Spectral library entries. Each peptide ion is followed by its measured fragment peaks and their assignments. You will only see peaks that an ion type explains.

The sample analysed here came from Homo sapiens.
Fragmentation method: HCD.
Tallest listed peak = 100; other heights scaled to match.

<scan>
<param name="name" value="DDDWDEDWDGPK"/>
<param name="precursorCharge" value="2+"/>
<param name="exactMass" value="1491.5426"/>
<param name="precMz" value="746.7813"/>
<masses>127.087 129.103 147.113 155.082 159.092 203.067 226.156 231.062 244.166 301.188 302.114 328.078 346.089 416.215 417.141 504.174 514.159 532.168 602.295 647.196 717.322 737.770 828.353 846.364 943.382 961.392 1147.472 1262.502</masses>
<heights>3 5 3 5 66 16 3 38 10 54 13 6 43 14 6 9 3 7 21 5 28 5 9 38 5 100 26 11</heights>
<ion>"internal-GP-CO" "y1-H2O" "y1" "internal-GP" "immonium W" "a2" "y2-H2O" "b2" "y2" "y3" "internal-DW" "b3-H2O" "b3" "y4" "internal-DDW" "a4" "b4-H2O" "b4" "y5" "b5" "y6" "parent-H2O++" "y7-H2O" "y7" "y8-H2O" "y8" "y9" "y10"</ion>
</scan>
ID confidence: very strong

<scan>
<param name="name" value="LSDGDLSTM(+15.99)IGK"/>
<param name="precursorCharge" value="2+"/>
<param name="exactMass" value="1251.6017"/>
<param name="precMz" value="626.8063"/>
<masses>129.103 147.113 173.128 183.113 201.123 203.067 204.134 288.083 298.140 317.218 375.115 464.254 470.190 488.199 565.303 588.335 652.333 701.416 765.415 873.464 880.446 937.465 988.497 1052.493 1075.523 1139.524</masses>
<heights>24 15 73 14 66 12 41 21 23 24 30 17 15 25 34 27 100 20 65 25 24 61 46 87 27 68</heights>
<ion>"y1-H2O" "y1" "a2" "b2-H2O" "b2" "internal-SD" "y2" "internal-DGD" "b3-H2O" "y3" "internal-SDGD" "y4" "b5-H2O" "b5" "y5" "y6-CH4SO" "y6" "y7-CH4SO" "y7" "y9-CH4SO" "y8" "y9" "y10-CH4SO" "y10" "y11-CH4SO" "y11"</ion>
</scan>
ID confidence: very strong

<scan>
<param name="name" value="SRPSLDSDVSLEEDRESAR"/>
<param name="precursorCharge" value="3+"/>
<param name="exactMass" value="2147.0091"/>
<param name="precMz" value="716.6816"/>
<masses>175.119 185.092 227.115 244.142 309.671 333.190 367.184 431.706 462.232 635.636 645.821 656.340 710.680 746.850 804.361 845.377 858.398 860.908 904.422 908.422 943.933 952.948 957.457 974.422 987.461 1026.486 1044.496 1174.529 1286.621 1530.692</masses>
<heights>23 6 48 34 60 13 15 15 8 14 65 31 21 44 9 10 51 6 10 7 7 100 7 14 10 6 9 8 6 14</heights>
<ion>"y1" "internal-PS" "b2-NH3" "b2" "y5++" "y3" "y6++" "y7++" "y4" "y17+++" "y11++" "b6" "parent-H2O+++" "y13++" "y14++" "y7-NH3" "b8" "y15++" "y16++" "b16++" "y17-H2O++" "y17++" "b9" "y8-NH3" "b18++" "b10-H2O" "b10" "y10-NH3" "b12" "b14"</ion>
</scan>
ID confidence: very strong

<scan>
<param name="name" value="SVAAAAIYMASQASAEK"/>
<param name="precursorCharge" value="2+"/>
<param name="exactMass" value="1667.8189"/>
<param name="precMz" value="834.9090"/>
<masses>129.103 147.113 159.113 187.108 214.119 258.143 311.174 329.183 382.208 400.220 434.225 453.246 471.252 505.261 566.334 720.354 791.387 922.422 1085.495 1198.588 1269.608</masses>
<heights>21 12 13 15 12 43 14 13 53 23 30 49 18 14 13 43 46 42 100 30 34</heights>
<ion>"y1-H2O" "y1" "a2" "b2" "internal-AAA" "b3" "b4-H2O" "b4" "b5-H2O" "b5" "y4" "b6-H2O" "b6" "y5" "b7-H2O" "y7" "y8" "y9" "y10" "y11" "y12"</ion>
</scan>
ID confidence: strong

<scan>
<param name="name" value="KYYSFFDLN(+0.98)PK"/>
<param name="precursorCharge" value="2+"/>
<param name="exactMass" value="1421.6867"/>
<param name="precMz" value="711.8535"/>
<masses>120.081 129.103 130.086 136.076 147.113 226.156 235.108 244.166 437.217 455.231 472.278 491.217 689.330 703.341 836.401 951.421 968.469 1131.538 1179.540 1294.609</masses>
<heights>19 57 6 16 16 17 3 100 7 4 8 5 8 3 3 9 13 17 23 11</heights>
<ion>"immonium F" "y1-H2O" "y1-NH3" "immonium Y" "y1" "y2-H2O" "internal-SF" "y2" "b3-H2O" "b3" "y4" "internal-FDLN(+0.98)" "b5" "parent-NH3++" "b6" "b7" "y8" "y9" "b9" "y10"</ion>
</scan>
ID confidence: very strong